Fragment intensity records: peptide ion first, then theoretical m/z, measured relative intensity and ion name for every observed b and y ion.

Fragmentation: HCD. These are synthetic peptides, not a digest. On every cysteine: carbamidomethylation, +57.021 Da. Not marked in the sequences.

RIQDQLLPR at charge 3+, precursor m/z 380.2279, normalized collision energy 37
754.4206 (0.05) b6
741.4254 (0.02) y6
641.3365 (0.37) b5
626.3984 (0.04) y5
513.2780 (1.00) b4
498.3398 (0.43) y4
398.2510 (0.30) b3
385.2558 (0.63) y3
272.1717 (0.98) y2
270.1924 (0.45) b2
199.6292 (0.03) b3++
193.1315 (0.01) y3++
175.1190 (0.73) y1
136.5895 (0.04) y2++

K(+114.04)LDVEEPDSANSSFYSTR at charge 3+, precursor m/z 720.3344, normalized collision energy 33
1331.5862 (0.08) y12
1312.6016 (0.01) b11
1234.5334 (0.15) y11
1198.5586 (0.10) b10
1127.5215 (0.06) b9
1119.5065 (0.26) y10
1040.4895 (0.09) b8
1032.4745 (0.26) y9
961.4374 (0.99) y8
847.3945 (0.89) y7
828.4098 (1.00) b6
760.3624 (0.89) y6
699.3672 (0.38) b5
673.3304 (0.71) y5
666.2968 (0.15) y12++
599.7830 (0.01) b10++
570.3246 (0.28) b4
564.2644 (0.05) b9++
526.2620 (0.70) y4
520.7484 (0.01) b8++
471.2562 (0.22) b3
363.1987 (0.38) y3
356.2292 (0.20) b2
350.1872 (0.01) b5++
337.1689 (0.02) y5++
276.1666 (0.09) y2
175.1190 (0.16) y1

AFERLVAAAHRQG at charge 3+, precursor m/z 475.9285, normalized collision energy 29
929.5203 (0.17) b9
858.4832 (0.35) b8
809.4377 (0.13) y8
787.4461 (0.48) b7
716.4090 (0.39) b6
710.3693 (0.65) y7
677.8705 (0.57) y12++
675.8731 (0.09) b12++
639.3322 (0.61) y6
617.3406 (0.48) b5
611.8438 (0.17) b11++
604.3364 (0.96) y11++
568.2950 (0.87) y5
539.8151 (0.26) y10++
533.7933 (0.04) b10++
504.2565 (0.22) b4
497.2579 (1.00) y4
429.7452 (0.09) b8++
394.2267 (0.17) b7++
360.1990 (0.30) y3
358.7081 (0.13) b6++
355.6883 (0.39) y7++
320.1697 (0.43) y6++
309.1739 (0.09) b5++
284.6512 (0.43) y5++
249.1326 (0.61) y4++
219.1128 (0.13) b2

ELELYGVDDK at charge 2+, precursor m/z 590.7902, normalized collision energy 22
938.4465 (0.34) y8
809.4039 (0.33) y7
804.4138 (0.01) b7
696.3199 (0.82) y6
648.3239 (0.03) b5
533.2566 (1.00) y5
526.2689 (0.03) y9++
485.2606 (0.06) b4
476.2351 (0.06) y4
469.7269 (0.05) y8++
405.2056 (0.04) y7++
377.1667 (0.24) y3
372.1765 (0.16) b3
348.6636 (0.04) y6++
262.1397 (0.08) y2
243.1339 (0.25) b2
147.1128 (0.02) y1

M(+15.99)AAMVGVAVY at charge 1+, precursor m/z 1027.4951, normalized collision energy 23
846.4212 (0.96) b9
809.4226 (0.03) y8
747.3528 (1.00) b8
738.3855 (0.07) y7
676.3157 (0.71) b7
607.3450 (0.14) y6
577.2473 (0.25) b6
520.2258 (0.43) b5
508.2766 (0.02) y5
421.1574 (0.17) b4
290.1169 (0.05) b3
219.0798 (0.03) b2

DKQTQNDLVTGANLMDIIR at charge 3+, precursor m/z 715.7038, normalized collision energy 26
1271.6227 (0.04) b12
1202.6561 (0.12) y11
1200.5854 (0.01) b11
1143.5641 (0.07) b10
1103.5878 (0.78) y10
1042.5164 (0.43) b9
1002.5401 (0.55) y9
945.5186 (0.22) y8
943.4479 (0.57) b8
929.4542 (0.04) b17++
887.4618 (0.12) y16++
874.4815 (0.64) y7
872.9122 (0.01) b16++
836.9380 (0.01) y15++
830.3639 (0.36) b7
815.3987 (0.03) b15++
760.4386 (0.36) y6
749.8784 (0.28) b14++
715.8872 (0.35) y13++
693.3364 (0.09) b13++
647.3545 (1.00) y5
636.3149 (0.13) b12++
601.8317 (0.07) y11++
601.2940 (0.13) b5
600.7964 (0.09) b11++
572.2856 (0.23) b10++
552.2975 (0.29) y10++
521.7618 (0.13) b9++
516.3140 (0.35) y4
501.7737 (0.01) y9++
473.2354 (0.06) b4
472.2276 (0.19) b8++
437.7444 (0.04) y7++
415.6856 (0.22) b7++
401.2871 (0.16) y3
372.1878 (0.04) b3
288.2030 (0.10) y2
244.1292 (0.06) b2
175.1190 (0.16) y1

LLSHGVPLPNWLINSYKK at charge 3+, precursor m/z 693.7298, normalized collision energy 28
1262.6892 (0.25) y10
1214.6681 (0.09) b11
1165.6365 (0.15) y9
1051.5935 (0.28) y8
1028.5887 (0.45) b10
927.0071 (0.11) y16++
883.4910 (0.11) y15++
865.5142 (0.54) y7
817.4930 (1.00) b8
814.9616 (0.09) y14++
786.4509 (0.04) y13++
752.4301 (0.81) y6
736.9166 (0.24) y12++
720.9218 (0.01) b13++
704.4090 (0.13) b7
664.3797 (0.06) b12++
639.3461 (0.36) y5
631.8482 (0.98) y10++
607.8376 (0.29) b11++
607.3562 (0.62) b6
583.3218 (0.04) y9++
526.3004 (0.14) y8++
525.3031 (0.10) y4
514.7980 (0.10) b10++
508.2878 (0.09) b5
457.7766 (0.08) b9++
451.2664 (0.05) b4
438.2711 (0.02) y3
433.2607 (0.10) y7++
409.2502 (0.04) b8++
376.7187 (0.04) y6++
352.7081 (0.19) b7++
314.2074 (0.01) b3
275.2078 (0.06) y2
227.1754 (0.09) b2
147.1128 (0.12) y1

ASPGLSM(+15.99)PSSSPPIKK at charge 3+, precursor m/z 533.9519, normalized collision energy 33
1174.6136 (0.04) y11
1087.5817 (0.02) y10
940.5462 (0.53) y9
843.4935 (0.14) y8
764.9056 (0.02) y15++
756.4614 (0.69) y7
721.3896 (1.00) y14++
672.8632 (0.29) y13++
669.4294 (0.29) y6
644.3525 (0.12) y12++
587.8105 (0.09) y11++
582.3973 (0.77) y5
544.2944 (0.05) y10++
485.3446 (0.24) y4
470.7767 (0.32) y9++
388.2918 (0.02) y3
378.7343 (0.02) y7++
335.2183 (0.08) y6++
313.1506 (0.02) b4
291.7023 (0.28) y5++
275.2078 (0.16) y2
159.0764 (0.38) b2
147.1128 (0.15) y1